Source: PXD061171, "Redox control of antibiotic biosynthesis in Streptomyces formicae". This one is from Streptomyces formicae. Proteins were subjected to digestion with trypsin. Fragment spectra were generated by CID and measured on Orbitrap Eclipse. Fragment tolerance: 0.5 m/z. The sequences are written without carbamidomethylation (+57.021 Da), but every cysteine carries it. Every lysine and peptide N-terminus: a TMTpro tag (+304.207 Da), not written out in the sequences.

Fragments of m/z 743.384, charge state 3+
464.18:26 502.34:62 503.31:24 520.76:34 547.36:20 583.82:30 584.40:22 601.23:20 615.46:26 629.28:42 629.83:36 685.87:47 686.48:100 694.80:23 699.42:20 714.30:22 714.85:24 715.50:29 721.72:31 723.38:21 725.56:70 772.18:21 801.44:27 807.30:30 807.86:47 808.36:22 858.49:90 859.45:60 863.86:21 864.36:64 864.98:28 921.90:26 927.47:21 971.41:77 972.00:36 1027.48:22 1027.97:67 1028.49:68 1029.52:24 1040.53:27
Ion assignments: 502.34 (y4), 503.31 (y4 13C), 615.46 (y5), 629.28 (b9^2), 685.87 (b10^2), 686.48 (y6), 714.85 (b11^2), 723.38 (b4), 772.18 (b12^2), 801.44 (y7), 807.86 (b13^2), 858.49 (y8), 859.45 (y8 13C), 864.36 (b14^2), 927.47 (b6), 971.41 (b16^2 or y9), 1027.97 (b17^2), 1028.49 (y10), 1029.52 (y10 13C), 1040.53 (b7)
Leading candidate: AAFEGM(+15.99)LCGLGDALDVLR
Estimated probability: 99%
Other contenders: none
Chemical formula: C90[13C]7H159N23[15N]2O30S2; Matched intensity: 62%; Bonds covered: 11 of 17; Protein: Xylulose kinase (KY5_2521, A0A291Q752); Organism: Streptomyces formicae